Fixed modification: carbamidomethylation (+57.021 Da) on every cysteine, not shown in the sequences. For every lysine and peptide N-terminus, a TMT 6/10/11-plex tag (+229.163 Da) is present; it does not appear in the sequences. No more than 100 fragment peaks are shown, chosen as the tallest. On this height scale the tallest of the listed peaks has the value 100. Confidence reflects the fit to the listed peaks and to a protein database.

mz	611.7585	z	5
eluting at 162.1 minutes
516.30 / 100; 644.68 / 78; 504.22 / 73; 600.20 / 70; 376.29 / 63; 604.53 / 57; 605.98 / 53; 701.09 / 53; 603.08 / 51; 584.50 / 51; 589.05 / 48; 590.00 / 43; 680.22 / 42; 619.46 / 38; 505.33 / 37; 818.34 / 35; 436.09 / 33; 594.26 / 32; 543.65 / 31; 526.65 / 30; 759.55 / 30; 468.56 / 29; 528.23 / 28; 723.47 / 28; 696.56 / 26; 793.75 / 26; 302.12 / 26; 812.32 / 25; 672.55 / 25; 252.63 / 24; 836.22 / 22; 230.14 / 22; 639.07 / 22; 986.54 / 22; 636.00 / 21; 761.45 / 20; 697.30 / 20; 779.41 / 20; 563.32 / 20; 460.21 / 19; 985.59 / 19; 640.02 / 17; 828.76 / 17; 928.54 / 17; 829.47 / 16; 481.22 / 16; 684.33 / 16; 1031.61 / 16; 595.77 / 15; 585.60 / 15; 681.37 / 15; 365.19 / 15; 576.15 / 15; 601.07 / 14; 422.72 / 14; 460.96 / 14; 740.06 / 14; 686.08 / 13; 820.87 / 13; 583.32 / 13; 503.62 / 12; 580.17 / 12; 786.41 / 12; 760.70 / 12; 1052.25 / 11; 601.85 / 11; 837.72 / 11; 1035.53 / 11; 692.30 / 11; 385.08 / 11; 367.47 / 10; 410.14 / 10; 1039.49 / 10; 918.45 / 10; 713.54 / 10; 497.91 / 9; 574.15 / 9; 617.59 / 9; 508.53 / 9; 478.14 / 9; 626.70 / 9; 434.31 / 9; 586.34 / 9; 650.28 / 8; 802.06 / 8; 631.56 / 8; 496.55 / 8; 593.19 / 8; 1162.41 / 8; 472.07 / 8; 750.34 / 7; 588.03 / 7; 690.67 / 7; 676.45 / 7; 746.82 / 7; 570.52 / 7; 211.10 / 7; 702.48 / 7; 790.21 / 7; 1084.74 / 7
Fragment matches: y1 at 376.29 | a2 at 478.14 | y2 at 504.22 | y8^2 at 543.65 | y3-17 at 586.34 | y9^2 at 600.20 | y3 at 603.08 | b4 at 676.45 | y4 at 702.48 | b6 at 918.45 | b14^2 at 928.54 | b7 at 1031.61
Peptide: IYVAELIQQLQQQALSEPAVVQK, 0.99
Intensity explained: 17%; Backbone bonds with an ion: 9 of 22; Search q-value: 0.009; Organism: Homo sapiens; Measured neutral mass: 3053.756 Da; Residues the ladder does not order: I1-A4, E5-L6, Q8-A14, S16-A19

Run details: Taxonomy: Homo sapiens. Recorded for this sample: fraction: 18. Protease for the digest: trypsin. Tandem mass spectra were obtained on Orbitrap Fusion Lumos by means of CID fragmentation. Low-resolution MS/MS; allow 0.5 m/z on fragment masses.